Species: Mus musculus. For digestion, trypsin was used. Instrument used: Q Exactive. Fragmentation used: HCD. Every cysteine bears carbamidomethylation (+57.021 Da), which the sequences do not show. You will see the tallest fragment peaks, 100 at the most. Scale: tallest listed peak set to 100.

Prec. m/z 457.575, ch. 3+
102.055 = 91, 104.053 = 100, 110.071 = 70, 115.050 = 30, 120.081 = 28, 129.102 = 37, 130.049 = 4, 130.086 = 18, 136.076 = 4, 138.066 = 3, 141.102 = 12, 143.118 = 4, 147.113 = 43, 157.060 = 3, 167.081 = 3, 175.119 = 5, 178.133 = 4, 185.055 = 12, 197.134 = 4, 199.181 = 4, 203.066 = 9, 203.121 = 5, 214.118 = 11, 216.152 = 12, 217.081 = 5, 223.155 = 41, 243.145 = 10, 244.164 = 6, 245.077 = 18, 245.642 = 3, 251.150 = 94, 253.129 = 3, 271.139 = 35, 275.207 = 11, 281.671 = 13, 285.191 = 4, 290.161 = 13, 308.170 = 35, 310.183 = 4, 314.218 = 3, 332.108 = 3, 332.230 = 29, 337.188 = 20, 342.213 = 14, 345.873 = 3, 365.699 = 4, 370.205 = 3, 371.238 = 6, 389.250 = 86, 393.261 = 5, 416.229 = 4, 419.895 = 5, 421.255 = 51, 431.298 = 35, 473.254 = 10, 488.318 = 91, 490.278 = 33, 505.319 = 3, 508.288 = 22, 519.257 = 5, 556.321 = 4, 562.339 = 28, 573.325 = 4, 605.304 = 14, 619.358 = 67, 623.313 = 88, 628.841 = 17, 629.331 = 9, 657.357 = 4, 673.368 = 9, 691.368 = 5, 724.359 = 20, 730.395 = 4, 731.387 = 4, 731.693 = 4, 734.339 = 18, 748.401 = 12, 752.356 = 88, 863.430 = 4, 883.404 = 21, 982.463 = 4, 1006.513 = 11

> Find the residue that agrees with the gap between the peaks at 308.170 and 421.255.
Gap: 113.085 | Match: leucine or isoleucine (L/I) | Residue mass: 113.084

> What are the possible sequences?
HLGLSDEMVK[GG]K
Confidence: 0.99

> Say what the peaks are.
104.053 is M immonium; 251.150 is b2; 488.318 is y3; 102.055 is E immonium; 752.356 is b7; 623.313 is b6; 389.250 is y2; 110.071 is H immonium; 619.358 is y4; 421.255 is b4; 147.113 is y1; 223.155 is a2; 129.102 is y1-H2O; 308.170 is b3; 490.278 is b5-H2O; 508.288 is b5; 883.404 is b8; 724.359 is a7; 245.077 is internal DE; 130.086 is y1-NH3; 734.339 is b7-H2O; 342.213 is internal VK[GG]; 605.304 is b6-H2O; 290.161 is b3-H2O; 748.401 is y5; 185.055 is internal SD-H2O; 473.254 is internal MVK[GG]; 203.066 is internal SD; 371.238 is y2-H2O; 393.261 is a4; 217.081 is internal DE-CO; 365.699 is y5-H2O^2; 982.463 is b9; 863.430 is y6; 310.183 is y4^2; 730.395 is y5-H2O; 332.108 is internal SDE; 245.642 is b5-H2O^2; 314.218 is internal VK[GG]-CO

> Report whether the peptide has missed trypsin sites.
Zero missed sites.